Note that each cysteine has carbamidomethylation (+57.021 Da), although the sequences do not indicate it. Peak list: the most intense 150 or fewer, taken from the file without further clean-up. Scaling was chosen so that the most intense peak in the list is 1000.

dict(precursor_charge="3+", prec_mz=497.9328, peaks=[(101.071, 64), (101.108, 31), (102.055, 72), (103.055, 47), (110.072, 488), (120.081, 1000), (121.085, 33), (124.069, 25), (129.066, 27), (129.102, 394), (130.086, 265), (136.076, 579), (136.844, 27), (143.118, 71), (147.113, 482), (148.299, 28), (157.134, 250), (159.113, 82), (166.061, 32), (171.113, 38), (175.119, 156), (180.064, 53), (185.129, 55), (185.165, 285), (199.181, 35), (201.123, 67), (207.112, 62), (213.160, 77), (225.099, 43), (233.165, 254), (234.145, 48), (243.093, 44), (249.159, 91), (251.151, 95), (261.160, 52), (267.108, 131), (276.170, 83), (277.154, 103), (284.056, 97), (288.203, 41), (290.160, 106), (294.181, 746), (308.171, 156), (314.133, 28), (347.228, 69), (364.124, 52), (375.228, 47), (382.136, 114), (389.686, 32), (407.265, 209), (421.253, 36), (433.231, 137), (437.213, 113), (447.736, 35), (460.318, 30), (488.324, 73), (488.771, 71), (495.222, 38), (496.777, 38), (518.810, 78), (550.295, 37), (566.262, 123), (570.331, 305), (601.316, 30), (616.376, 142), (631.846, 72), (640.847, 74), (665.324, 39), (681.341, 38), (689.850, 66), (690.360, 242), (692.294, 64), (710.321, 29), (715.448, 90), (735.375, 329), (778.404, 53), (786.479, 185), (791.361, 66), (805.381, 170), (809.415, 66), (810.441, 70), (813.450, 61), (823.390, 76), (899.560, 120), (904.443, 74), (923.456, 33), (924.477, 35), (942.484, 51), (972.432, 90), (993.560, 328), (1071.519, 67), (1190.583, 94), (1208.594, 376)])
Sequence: LGLHEEGSVYIFK
Match probability: 0.99
Competing matches: none
Share of listed intensity explained: 58%; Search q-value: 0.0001; From protein: Calsequestrin (casq2, Q6DI16); Observed mass: 1490.777 Da; Stretches of unproven order: G7-S8
Fragment annotation:
mz,ion
120.081,Imm-F
294.181,y2
136.076,Imm-Y
110.072,Imm-H
147.113,y1
129.102,y1-H2O
1208.594,y10
570.331,y4
130.086,y1-NH3
233.165,internal IF-CO
407.265,y3
805.381,b8-H2O
308.171,internal GLH
267.108,internal HE
437.213,internal GLHE
277.154,y2-NH3
251.151,internal LH
1190.583,y10-H2O
276.170,y2-H2O
823.390,b8
904.443,b9-H2O
102.055,Imm-E
143.118,a2
1071.519,y9
689.850,y12^2
813.450,y7
261.160,internal IF
942.484,y8
171.113,b2
681.341,y12-NH3^2
550.295,b5
421.253,b4
924.477,y8-H2O
121.085,Imm-F isotope
101.108,Imm-K

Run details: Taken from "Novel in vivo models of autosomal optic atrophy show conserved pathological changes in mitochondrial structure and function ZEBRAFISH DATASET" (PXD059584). Sample origin: Danio rerio. Sample details: material: larval heads. Peptides were generated by digestion with trypsin. The peptides were measured on Q Exactive. Where isotope peaks gave a fragment's charge, it was converted to its singly charged m/z.